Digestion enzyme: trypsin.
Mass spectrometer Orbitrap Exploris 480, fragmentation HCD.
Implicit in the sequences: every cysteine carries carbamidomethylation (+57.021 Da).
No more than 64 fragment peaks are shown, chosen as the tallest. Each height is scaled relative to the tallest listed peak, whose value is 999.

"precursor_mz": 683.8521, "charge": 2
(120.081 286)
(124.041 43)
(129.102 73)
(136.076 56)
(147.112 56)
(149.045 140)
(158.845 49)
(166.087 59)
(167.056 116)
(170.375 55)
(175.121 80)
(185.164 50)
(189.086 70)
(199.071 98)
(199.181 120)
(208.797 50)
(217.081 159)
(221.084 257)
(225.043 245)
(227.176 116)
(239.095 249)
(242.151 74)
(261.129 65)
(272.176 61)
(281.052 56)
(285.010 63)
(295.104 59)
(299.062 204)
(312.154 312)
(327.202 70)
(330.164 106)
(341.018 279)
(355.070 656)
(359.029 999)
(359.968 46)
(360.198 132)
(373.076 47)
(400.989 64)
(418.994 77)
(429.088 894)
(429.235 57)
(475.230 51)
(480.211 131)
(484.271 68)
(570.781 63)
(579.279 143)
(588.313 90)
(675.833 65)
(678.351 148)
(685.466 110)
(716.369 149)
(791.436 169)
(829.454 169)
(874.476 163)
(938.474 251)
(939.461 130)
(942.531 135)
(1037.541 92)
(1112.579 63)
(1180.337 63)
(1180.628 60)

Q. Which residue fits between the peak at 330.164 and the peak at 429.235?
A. The gap amounts to 99.071; the matching residue is valine (V) at residue mass 99.068.

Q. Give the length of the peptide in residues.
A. The peptide has 12 residues.

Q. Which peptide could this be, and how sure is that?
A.
1. DTLVM[Oxidation]LVVDMSK (confidence 99%)

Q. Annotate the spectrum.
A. y1-H2O = 129.102; y1 = 147.112; a2 = 189.086; b2-H2O = 199.071; b2 = 217.081; b3-H2O = 312.154; b3 = 330.164; b4 = 429.235; y4 = 480.211; y5 = 579.279; y6 = 678.351; y7 = 791.436; y8 = 938.474; y9 = 1037.541